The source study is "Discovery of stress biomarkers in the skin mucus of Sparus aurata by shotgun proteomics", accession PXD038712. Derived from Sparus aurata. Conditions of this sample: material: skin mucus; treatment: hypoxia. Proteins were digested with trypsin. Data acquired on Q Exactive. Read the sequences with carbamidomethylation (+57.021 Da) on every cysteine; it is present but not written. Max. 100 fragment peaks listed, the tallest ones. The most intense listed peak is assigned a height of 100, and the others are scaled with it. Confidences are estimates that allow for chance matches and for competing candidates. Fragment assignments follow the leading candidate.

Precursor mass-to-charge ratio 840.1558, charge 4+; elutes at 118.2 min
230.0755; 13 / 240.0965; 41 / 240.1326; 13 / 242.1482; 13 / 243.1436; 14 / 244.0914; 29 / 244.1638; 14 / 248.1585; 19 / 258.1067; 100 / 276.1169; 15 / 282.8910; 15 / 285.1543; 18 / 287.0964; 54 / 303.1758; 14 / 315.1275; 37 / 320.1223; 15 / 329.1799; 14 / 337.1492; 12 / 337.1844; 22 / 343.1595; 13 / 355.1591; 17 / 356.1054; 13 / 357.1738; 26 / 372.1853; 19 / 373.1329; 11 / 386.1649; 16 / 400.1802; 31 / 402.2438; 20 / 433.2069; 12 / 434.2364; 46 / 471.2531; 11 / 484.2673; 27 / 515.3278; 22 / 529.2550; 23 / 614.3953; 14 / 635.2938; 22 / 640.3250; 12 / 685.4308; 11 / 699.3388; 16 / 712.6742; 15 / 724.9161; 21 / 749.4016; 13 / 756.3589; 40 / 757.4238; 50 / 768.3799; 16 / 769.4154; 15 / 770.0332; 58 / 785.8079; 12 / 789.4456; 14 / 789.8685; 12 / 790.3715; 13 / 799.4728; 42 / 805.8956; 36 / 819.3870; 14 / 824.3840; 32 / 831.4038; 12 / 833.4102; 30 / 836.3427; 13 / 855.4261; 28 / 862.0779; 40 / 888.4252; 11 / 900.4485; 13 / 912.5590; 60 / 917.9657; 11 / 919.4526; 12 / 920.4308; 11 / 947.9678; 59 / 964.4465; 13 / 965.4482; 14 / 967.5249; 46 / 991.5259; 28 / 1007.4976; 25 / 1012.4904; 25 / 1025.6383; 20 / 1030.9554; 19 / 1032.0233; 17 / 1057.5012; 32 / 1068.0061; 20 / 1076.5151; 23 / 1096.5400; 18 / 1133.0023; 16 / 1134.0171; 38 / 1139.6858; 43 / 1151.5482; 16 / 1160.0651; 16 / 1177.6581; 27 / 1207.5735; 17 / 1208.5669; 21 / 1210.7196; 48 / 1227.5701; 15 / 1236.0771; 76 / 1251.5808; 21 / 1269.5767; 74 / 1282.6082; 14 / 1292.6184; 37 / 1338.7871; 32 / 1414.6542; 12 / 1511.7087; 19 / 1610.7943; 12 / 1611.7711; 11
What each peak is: y2+ = 248.1585; b3-H2O+ = 258.1067; b3+ = 276.1169; internal GQV = 285.1543; internal GND = 287.0964; internal QEG = 315.1275; internal GFD = 320.1223; internal NDI = 343.1595; b4-H2O+ = 357.1738; internal DQE = 373.1329; internal VGND = 386.1649; internal GNDI = 400.1802; internal LGFD = 433.2069; y3+ = 434.2364; y10++ = 529.2550; y12++ = 635.2938; y13++ = 699.3388; y14++ = 756.3589; y15++ = 805.8956; y23+++ = 824.3840; y8+ = 833.4102; y16++ = 855.4261; y24+++ = 862.0779; y17++ = 919.4526; y18++ = 947.9678; y19++ = 1012.4904; y10+ = 1057.5012; y20-NH3++ = 1068.0061; y20++ = 1076.5151; y21++ = 1134.0171; y22++ = 1207.5735; y23-NH3++ = 1227.5701; y23++ = 1236.0771; y12-H2O+ = 1251.5808; y12+ = 1269.5767; b25-H2O++ = 1282.6082; y24++ = 1292.6184; y14+ = 1511.7087; y15+ = 1610.7943
Peptide candidates:
1. TSSVGNDILGFDQEGQVVNKPDSHGGGLDWTK (0.99)
PTMs: none | Theoretical neutral mass: 3356.5909 Da | Precursor error: +0.9 ppm | Matched intensity: 49% | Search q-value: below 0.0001